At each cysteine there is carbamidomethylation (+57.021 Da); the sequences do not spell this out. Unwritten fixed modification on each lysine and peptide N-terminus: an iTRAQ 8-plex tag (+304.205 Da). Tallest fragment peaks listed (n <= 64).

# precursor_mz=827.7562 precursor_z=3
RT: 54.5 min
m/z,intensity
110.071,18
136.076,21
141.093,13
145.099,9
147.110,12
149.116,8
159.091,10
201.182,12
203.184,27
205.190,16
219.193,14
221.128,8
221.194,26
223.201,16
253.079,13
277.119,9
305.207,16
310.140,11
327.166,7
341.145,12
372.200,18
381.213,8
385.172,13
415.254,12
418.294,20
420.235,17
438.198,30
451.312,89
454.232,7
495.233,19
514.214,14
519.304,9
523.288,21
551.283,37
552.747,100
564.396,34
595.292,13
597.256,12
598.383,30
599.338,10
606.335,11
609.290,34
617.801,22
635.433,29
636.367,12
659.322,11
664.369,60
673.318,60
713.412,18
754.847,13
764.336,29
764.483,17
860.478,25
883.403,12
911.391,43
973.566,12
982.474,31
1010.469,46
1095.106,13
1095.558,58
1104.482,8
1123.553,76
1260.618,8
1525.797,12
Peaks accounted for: 110.071 (imm H) | 136.076 (imm Y) | 372.200 (b4++) | 420.235 (b1) | 451.312 (y1) | 495.233 (b6++) | 519.304 (b2) | 552.747 (b7++) | 598.383 (y2) | 606.335 (b3) | 609.290 (b8++) | 673.318 (b9++) | 713.412 (y3) | 754.847 (b10++) | 860.478 (y4) | 973.566 (y5) | 1104.482 (b7)
Peptide candidates:
1. DVSHMDDLQYLFDFK (0.99)
PTMs: only the fixed ones | Calculated monoisotopic mass: 2480.2507 Da | Bonds covered: 13 of 14 | Measured neutral mass: 2480.247 Da | Cleavage: one end was not made by the enzyme | Order not shown by the fragments: M5-D6

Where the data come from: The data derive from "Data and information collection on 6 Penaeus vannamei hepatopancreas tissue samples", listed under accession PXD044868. The sample material stems from Penaeus vannamei. Experimental condition: material: hepatopancreas; treatment: white spot syndrome virus infection; time: 12 h post infection. Digestion of the proteins employed trypsin. Data were collected on Q Exactive HF.